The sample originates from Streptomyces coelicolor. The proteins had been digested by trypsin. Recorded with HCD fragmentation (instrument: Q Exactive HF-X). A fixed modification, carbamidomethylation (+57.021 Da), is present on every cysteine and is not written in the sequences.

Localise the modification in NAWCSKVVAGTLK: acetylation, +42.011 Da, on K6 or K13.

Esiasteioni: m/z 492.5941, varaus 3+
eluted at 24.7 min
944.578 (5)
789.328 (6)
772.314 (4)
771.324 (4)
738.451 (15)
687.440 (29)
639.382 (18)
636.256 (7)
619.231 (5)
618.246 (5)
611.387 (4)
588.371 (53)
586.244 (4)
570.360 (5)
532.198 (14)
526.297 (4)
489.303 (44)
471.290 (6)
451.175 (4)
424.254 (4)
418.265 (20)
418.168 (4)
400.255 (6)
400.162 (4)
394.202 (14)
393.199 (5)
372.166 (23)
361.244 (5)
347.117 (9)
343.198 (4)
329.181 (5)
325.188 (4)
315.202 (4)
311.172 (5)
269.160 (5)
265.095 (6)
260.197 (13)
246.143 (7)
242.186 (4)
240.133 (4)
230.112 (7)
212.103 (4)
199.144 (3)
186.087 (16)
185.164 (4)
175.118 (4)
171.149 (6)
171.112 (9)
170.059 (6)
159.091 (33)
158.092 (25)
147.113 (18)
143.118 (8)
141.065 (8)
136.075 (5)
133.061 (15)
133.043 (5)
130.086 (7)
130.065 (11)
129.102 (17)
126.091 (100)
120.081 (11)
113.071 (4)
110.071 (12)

The assignment to K6 agrees with y5 at 489.303, y6 at 588.371 and y7 at 687.440, while the assignment to K13 does not. The modification is placed on K6, which gives NAWCSK[Acetyl]VVAGTLK.

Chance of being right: 99%
Marked peaks: [(147.113, "y1"), (260.197, "y2"), (361.244, "y3"), (418.265, "y4"), (489.303, "y5"), (588.371, "y6"), (687.440, "y7"), (944.578, "y9"), (186.087, "b2"), (372.166, "b3"), (532.198, "b4"), (619.231, "b5"), (789.328, "b6"), (129.102, "y1-H2O"), (130.086, "y1-NH3"), (242.186, "y2-H2O"), (400.255, "y4-H2O"), (471.290, "y5-H2O"), (570.360, "y6-H2O"), (771.324, "b6-H2O"), (772.314, "b6-NH3"), (158.092, "a2"), (171.112, "int. VA"), (171.149, "int. VV-CO"), (199.144, "int. VV"), (212.103, "int. AGT-H2O"), (230.112, "int. AGT"), (329.181, "int. VAGT"), (343.198, "int. AGTL"), (347.117, "int. WC"), (126.091, "Imm-K(ac)-NH3"), (133.043, "Imm-C(cam)"), (143.118, "Imm-K(ac)"), (159.091, "Imm-W")]